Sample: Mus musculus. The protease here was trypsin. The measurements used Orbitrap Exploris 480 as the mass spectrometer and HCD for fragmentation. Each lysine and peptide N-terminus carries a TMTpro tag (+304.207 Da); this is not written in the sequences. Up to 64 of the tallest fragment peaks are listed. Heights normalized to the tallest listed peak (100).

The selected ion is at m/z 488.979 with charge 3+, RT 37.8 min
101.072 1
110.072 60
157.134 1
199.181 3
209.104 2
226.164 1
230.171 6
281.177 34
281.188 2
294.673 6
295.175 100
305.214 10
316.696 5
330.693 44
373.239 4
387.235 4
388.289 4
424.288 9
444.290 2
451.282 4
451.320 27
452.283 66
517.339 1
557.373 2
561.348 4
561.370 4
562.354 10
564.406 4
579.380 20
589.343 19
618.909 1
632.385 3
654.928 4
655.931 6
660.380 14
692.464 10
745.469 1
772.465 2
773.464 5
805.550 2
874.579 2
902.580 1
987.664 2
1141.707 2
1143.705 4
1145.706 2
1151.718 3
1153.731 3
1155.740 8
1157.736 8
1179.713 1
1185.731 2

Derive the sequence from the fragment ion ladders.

Precursor record: m/z 488.979 | charge 3+ | neutral mass 1463.915 Da.

With water plus a proton (19.018) as the starting point, the y ladder from the C-terminus reads:
y1 451.320: +432.302 = K(+304.21)
y2 579.380: +128.060 = Q
y3 692.464: +113.084 = L/I
y4 805.550: +113.086 = L/I
The whole peptide (MH+) lies 659.37 above the last y ion, matching unidentified residues

Reading from the N-terminal end, the b series starts at a proton (1.007):
b1 452.283: +451.276 = F with the terminal +304.21
b2 589.343: +137.060 = H
b3 660.380: +71.037 = A
b4 773.464: +113.084 = L/I
MH+ less water exceeds the last b ion by 673.45, corresponding to unidentified residues

Peptide matched to the spectrum: FHALIQK, computed mass 1463.911 Da. The steps do not tell L from I, so the letters chosen there are not shown by the ladders.

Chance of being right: 99%
Peaks accounted for:
- immonium Q, 101.07
- immonium H, 110.07
- HA internal, 209.10
- y1^2+, 226.16
- b2^2+, 295.18
- tag ion, 305.21
- b3^2+, 330.69
- b4^2+, 387.24
- a1, 424.29
- y1, 451.32
- b1, 452.28
- a2, 561.35
- y2-H2O, 561.37
- y2-NH3, 562.35
- y2, 579.38
- b2, 589.34
- a3, 632.39
- b3, 660.38
- y3, 692.46
- a4, 745.47
- b4, 773.46
- y4, 805.55